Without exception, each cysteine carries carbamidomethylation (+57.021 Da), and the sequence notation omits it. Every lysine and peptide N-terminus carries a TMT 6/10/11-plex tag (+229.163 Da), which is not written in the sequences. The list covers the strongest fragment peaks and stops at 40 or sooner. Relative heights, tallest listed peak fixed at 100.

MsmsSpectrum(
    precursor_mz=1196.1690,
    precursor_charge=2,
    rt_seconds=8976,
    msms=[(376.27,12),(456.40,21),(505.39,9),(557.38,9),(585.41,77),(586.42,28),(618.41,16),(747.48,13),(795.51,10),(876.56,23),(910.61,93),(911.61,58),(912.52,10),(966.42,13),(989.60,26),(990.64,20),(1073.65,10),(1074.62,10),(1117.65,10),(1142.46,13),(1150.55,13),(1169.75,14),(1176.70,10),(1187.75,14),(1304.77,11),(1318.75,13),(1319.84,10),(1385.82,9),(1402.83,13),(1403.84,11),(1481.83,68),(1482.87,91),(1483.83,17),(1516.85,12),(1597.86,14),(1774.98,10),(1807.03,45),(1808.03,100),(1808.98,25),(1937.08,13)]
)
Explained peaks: 376.27 (y1), 505.39 (y2), 618.41 (y3), 747.48 (y4), 876.56 (y5), 989.60 (y6), 1318.75 (y9), 1481.83 (y10), 1807.03 (y13), 456.40 (b2), 585.41 (b3), 795.51 (b5), 910.61 (b6), 1073.65 (b7), 1402.83 (b10), 557.38 (a3), 586.42 (b3+i), 911.61 (b6+i), 990.64 (y6+i), 1319.84 (y9+i), 1403.84 (b10+i)
Interpretation: LLEPLDYETVIEELEK
How sure: high
Theoretical neutral mass: 2390.3238 Da; Mass error: -0.1 ppm; Intensity explained: 59%; Bond coverage: 11 of 15; Order not fixed by the main ion series: L1-L2, P4-L5, E8-V10

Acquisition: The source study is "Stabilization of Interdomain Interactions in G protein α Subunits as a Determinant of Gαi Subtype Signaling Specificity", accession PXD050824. The sample material stems from Homo sapiens. Peptides were generated by digestion with trypsin. Fragmentation by CID; spectra measured on Orbitrap Fusion. Fragment masses are of low resolution, good to about 0.5 m/z.